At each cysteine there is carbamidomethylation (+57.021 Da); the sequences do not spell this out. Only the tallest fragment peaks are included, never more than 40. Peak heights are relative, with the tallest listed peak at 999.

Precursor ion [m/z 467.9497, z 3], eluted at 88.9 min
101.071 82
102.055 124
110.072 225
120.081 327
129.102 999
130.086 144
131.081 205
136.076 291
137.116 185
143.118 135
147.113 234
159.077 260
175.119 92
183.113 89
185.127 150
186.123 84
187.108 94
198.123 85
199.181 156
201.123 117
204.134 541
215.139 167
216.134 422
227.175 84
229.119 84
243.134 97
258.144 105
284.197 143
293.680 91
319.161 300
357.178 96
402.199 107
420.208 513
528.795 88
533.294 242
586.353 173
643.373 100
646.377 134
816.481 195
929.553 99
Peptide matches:
* TGVSKIGILITDGK: 0.99
Formula: C62H112N16O20 | Intensity explained: 72% | Source protein: Collagen alpha-1(XIV) chain (COL14A1, Q05707) | Organism: Homo sapiens | Neutral mass: 1400.827 Da | Residues whose order the peaks leave open: T1-G2, S4-K5
Ion assignments:
101.071 82 unknown
102.055 124 unknown
110.072 225 unknown
120.081 327 unknown
129.102 999 y1-H2O
130.086 144 y1-NH3
131.081 205 a2
136.076 291 unknown
137.116 185 unknown
143.118 135 unknown
147.113 234 y1
159.077 260 b2
175.119 92 unknown
183.113 89 unknown
185.127 150 unknown
186.123 84 y2-H2O
187.108 94 y2-NH3
198.123 85 internal SK-H2O
199.181 156 internal IL-CO
201.123 117 unknown
204.134 541 y2
215.139 167 internal IT
216.134 422 internal SK
227.175 84 internal IL
229.119 84 unknown
243.134 97 unknown
258.144 105 b3
284.197 143 internal IGI
293.680 91 b6 2+
319.161 300 y3
357.178 96 unknown
402.199 107 y4-H2O
420.208 513 y4
528.795 88 unknown
533.294 242 y5
586.353 173 b6
643.373 100 b7
646.377 134 y6
816.481 195 y8
929.553 99 y9

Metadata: Organism(s): Homo sapiens. Sample details: material: breast tumour tissue (FFPE) spiked with super-SILAC mix. Cleaved with trypsin. The technique used to fragment the peptides was HCD.